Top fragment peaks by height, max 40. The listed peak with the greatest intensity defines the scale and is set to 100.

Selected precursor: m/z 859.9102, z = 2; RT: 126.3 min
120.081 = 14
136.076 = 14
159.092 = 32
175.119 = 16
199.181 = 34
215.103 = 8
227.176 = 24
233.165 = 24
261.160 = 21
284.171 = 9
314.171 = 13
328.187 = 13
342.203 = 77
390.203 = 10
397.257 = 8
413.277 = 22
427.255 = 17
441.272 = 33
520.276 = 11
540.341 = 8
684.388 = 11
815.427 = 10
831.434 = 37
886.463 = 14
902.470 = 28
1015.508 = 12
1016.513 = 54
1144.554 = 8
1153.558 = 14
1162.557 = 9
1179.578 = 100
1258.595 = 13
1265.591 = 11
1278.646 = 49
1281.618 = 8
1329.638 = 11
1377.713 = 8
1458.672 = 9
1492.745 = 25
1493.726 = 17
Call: IFEANEEAMGMVLHK (confidence 90%)
Mods: none | Elemental formula: C75H119N19O23S2 | Calculated mass: 1717.8168 Da | Cleavages seen: 10 of 14 | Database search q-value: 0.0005 | Species: Gallus gallus
Labelled peaks:
mz,ion
284.17,y2 +HK
397.26,y3 +L
684.39,y6 +GMV
815.43,y7 +M
886.46,y8 +A
1015.51,y9 +E
1144.55,y10 +E
1258.60,y11 +N
1329.64,y12 +A
1458.67,y13 +E
261.16,b2 +IF
390.20,b3 +E
233.17,a2
120.08,immonium F

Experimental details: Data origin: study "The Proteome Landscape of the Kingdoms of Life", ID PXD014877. Experimental condition: organism: Gallus gallus; fraction: high-pH fraction 7. Digestion protease: trypsin. Fragmentation by HCD; spectra measured on Q Exactive.